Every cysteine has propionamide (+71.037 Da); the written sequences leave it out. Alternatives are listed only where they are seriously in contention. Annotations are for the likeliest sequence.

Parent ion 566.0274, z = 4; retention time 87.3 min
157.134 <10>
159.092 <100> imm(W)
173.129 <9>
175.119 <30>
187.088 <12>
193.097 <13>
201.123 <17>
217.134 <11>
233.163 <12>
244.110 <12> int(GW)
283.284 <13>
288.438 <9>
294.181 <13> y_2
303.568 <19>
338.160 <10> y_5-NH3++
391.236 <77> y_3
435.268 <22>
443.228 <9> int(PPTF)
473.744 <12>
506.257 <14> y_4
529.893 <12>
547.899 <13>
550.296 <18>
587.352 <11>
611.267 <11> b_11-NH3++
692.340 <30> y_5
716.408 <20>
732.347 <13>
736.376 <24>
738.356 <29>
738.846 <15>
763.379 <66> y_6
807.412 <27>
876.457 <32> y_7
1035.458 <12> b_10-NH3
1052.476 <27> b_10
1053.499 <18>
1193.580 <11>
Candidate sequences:
1. QGHEPPTFTGWFLAWDPFK (90%)
Modified residues: none | Precursor error: +2.8 ppm | Intensity explained: 51% | Bonds covered: 7 of 18 | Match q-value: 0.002 | Species: Bos taurus | Measured neutral mass: 2260.080 Da

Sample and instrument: Sample organism: Bos taurus. The sample: strain: German Holstein; material: kidney cortex and medulla; medium: total mixed ration, 15% crude protein. Protease: trypsin. Note that the instrument was Q Exactive HF.